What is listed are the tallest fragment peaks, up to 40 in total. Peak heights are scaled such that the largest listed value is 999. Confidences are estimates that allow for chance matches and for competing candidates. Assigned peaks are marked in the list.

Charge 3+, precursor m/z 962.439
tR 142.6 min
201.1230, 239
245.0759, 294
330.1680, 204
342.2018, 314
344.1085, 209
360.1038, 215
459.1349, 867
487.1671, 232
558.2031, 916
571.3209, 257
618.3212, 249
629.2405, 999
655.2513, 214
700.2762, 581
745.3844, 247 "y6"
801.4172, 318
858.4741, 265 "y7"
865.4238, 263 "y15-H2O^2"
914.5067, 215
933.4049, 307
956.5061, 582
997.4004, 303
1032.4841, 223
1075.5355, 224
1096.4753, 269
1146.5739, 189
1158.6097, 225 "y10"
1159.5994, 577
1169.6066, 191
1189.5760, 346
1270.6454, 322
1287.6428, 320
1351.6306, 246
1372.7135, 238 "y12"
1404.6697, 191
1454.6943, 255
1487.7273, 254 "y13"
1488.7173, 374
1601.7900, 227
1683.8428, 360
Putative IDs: {"DSGGQSGSSEFVM[+15.9949]IDDVSNVLTERPDK": 0.60, "other": 0.40}
Measured neutral mass: 2884.295 Da

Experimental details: The sample was sourced from Schistosoma mansoni. For digestion, trypsin was used.